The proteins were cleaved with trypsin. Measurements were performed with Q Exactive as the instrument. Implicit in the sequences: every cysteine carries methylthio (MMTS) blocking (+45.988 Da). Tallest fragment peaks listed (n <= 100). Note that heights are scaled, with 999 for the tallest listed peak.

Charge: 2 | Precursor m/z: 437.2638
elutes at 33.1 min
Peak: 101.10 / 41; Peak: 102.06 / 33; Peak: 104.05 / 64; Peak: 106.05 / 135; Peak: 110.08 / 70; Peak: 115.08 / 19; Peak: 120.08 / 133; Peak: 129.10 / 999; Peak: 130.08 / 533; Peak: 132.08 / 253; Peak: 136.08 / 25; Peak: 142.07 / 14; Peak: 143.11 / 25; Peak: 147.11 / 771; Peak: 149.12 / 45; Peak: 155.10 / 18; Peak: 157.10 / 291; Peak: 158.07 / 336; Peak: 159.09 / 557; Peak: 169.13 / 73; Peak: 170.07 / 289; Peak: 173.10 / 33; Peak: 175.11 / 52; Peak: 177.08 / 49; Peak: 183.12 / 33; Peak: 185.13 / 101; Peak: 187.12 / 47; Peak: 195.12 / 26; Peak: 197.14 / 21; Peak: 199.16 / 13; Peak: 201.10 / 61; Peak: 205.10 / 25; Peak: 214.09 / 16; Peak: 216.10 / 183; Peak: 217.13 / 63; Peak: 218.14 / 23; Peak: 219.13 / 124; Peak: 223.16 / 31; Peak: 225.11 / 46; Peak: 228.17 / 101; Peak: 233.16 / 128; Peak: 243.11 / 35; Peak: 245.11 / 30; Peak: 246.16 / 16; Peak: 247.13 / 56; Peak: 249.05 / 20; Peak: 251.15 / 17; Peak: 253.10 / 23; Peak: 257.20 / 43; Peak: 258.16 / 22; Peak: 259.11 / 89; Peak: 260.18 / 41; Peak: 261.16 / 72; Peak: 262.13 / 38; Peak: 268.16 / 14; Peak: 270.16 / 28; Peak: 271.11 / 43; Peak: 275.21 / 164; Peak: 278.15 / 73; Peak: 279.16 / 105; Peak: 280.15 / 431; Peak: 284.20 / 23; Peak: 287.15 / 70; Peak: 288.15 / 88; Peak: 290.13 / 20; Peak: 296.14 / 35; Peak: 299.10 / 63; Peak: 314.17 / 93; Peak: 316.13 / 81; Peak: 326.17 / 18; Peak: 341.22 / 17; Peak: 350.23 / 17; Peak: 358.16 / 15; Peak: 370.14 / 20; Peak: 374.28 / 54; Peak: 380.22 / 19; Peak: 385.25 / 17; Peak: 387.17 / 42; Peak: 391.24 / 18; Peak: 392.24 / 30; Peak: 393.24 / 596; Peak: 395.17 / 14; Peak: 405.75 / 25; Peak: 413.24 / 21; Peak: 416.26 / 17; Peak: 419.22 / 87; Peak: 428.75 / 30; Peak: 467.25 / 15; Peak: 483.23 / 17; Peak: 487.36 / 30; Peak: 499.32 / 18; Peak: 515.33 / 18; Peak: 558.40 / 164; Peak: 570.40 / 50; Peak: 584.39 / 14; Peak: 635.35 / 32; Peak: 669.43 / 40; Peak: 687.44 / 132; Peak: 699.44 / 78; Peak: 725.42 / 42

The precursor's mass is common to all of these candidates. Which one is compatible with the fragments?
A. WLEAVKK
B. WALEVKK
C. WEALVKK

C: WEALVKK. How many b and y ions does each candidate match? 5 for A, 4 for B and 8 for C.

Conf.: 0.99
Explained peaks: {"129.10": "y1-H2O", "147.11": "y1", "159.09": "imm. W", "257.20": "y2-H2O", "275.21": "y2", "284.20": "int ALV", "314.17": "int EAL", "316.13": "b2", "374.28": "y3", "387.17": "b3", "413.24": "int EALV", "428.75": "precursor-NH3(2+)", "487.36": "y4", "558.40": "y5", "669.43": "y6-H2O", "687.44": "y6"}